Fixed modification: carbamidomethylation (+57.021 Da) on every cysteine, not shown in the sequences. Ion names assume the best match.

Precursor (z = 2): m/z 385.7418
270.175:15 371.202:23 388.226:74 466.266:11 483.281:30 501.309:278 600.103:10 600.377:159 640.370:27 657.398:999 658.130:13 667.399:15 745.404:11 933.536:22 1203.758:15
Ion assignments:
| m/z | ion |
|---|---|
| 388.23 | y3 |
| 501.31 | y4 |
| 600.38 | y5 |
| 657.40 | y6 |
| 371.20 | y3-NH3 |
| 640.37 | y6-NH3 |
Potential peptides:
1. LGVINVR: 99%
PTMs: none; Chemical formula: C34H63N11O9; Precursor mass error: -15.5 ppm; Intensity explained: 92%; Observed mass: 769.469 Da

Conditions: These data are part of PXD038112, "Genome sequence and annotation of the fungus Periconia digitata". The sample under study is from Periconia digitata. Recorded for this sample: strain: Y3 (CNCM I-4278); material: mycelium. The protease here was trypsin. Which instrument? timsTOF Pro.